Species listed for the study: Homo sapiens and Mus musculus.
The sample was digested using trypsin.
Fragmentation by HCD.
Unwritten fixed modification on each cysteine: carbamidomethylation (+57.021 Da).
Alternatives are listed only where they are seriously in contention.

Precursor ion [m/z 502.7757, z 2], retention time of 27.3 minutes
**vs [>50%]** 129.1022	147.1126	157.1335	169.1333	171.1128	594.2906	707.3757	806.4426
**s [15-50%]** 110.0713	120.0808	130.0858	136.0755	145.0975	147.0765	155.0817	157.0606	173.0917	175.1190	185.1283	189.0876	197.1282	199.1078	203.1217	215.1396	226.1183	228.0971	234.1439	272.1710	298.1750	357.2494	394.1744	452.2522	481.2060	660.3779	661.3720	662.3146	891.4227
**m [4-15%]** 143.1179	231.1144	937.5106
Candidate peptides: {"TPVLLSCSK": "near certain"}
PTMs: only the fixed ones
Monoisotopic mass: 1003.5372 Da
Explained intensity: 53%
Bonds covered: 8 of 8
Order taken from the database: none
Peak labels:
129.1022: y1-H2O
130.0858: y1-NH3
147.1126: y1
169.1333: int. PV-CO
171.1128: a2
197.1282: int. PV
199.1078: b2
234.1439: y2
298.1750: b3
394.1744: y3
452.2522: y8++
481.2060: y4
594.2906: y5
707.3757: y6
806.4426: y7